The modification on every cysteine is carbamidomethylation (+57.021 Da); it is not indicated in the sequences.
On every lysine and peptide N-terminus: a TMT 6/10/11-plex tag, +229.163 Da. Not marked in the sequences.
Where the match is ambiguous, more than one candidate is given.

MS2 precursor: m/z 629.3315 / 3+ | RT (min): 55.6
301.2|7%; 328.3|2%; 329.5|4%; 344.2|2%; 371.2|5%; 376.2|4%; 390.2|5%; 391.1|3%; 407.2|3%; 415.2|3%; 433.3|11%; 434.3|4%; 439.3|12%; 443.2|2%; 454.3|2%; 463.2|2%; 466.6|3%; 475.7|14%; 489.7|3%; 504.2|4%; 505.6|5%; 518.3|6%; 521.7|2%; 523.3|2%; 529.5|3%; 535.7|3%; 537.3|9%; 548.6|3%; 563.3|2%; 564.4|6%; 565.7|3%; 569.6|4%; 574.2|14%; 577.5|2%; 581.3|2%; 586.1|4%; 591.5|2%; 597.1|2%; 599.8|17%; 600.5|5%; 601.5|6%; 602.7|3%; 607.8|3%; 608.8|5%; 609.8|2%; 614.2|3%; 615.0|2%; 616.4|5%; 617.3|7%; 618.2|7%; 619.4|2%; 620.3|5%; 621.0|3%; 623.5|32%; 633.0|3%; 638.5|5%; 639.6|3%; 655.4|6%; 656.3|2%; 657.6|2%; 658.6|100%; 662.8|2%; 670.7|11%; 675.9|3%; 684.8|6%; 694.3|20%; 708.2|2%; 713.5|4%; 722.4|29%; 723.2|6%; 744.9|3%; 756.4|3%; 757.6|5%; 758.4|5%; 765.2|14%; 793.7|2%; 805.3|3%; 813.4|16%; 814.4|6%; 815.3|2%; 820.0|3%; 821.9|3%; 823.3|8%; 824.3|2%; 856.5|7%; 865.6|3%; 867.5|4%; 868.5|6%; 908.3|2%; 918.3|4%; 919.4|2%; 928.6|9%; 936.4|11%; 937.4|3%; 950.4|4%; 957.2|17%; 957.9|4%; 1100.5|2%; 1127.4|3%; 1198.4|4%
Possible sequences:
- EESFTIHGTHFPVR, firm
Modifications: only the fixed ones
Formula: C83[13C]4H129N22[15N]O24
Monoisotopic mass: 1884.9685 Da
Precursor mass error: +2.2 ppm
Intensity explained: 30%
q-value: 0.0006
Organism: Homo sapiens
Measured neutral mass: 1884.973 Da
Stretches of unproven order: E1-F4, P12-R14
Assignments: 371.2 = y3+ | 407.2 = y7++ | 475.7 = y8++ | 518.3 = y4+ | 537.3 = b7++ | 574.2 = y10-NH3++ or y10-H2O++ | 623.5 = prec-H2O+++ | 655.4 = y5+ | 694.3 = a4+ | 722.4 = b4+ | 756.4 = y6+ | 813.4 = y7+ | 814.4 = y7+ M+1 | 823.3 = b5+ | 824.3 = b5+ M+1 | 936.4 = b6+ | 937.4 = b6+ M+1 | 950.4 = y8+

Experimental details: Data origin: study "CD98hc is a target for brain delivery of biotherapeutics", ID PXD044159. Sample organism: Homo sapiens. Digestion enzyme: trypsin. Tandem mass spectra were obtained on Orbitrap Fusion by means of CID fragmentation. Fragments were measured at unit resolution, so match them within 0.5 m/z.